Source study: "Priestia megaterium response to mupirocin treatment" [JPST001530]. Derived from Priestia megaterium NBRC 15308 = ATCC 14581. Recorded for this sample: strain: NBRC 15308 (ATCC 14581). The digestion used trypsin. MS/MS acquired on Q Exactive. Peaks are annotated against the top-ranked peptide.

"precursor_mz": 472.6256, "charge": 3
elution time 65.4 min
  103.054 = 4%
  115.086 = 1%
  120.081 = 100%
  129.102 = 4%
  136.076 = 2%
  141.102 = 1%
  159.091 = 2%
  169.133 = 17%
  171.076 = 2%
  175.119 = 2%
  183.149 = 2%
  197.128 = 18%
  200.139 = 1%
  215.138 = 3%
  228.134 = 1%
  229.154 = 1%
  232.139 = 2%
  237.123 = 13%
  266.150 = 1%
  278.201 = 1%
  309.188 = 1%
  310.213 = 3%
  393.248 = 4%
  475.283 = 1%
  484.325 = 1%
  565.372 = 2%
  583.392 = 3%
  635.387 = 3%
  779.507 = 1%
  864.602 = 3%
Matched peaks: 120.081 is F immonium, 129.102 is b2++, 169.133 is int VP-CO, 197.128 is int VP, 200.139 is int QV-CO, 215.138 is int LT, 228.134 is int QV, 237.123 is y2, 310.213 is int PVL, 484.325 is b4, 583.392 is b5, 635.387 is y12-H2O++, 779.507 is b7
Best hit: KKQVVPVLTSVFA
P(correct): 0.90
Modifications: none; Chemical formula: C67H114N16O17; Calculated monoisotopic mass: 1414.8548 Da; Error: +0.1 ppm; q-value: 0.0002; Protein match: Probable manganese-dependent inorganic pyrophosphatase (ppaC, A0A0B6AIG3); Location: 296-308; Measured neutral mass: 1414.855 Da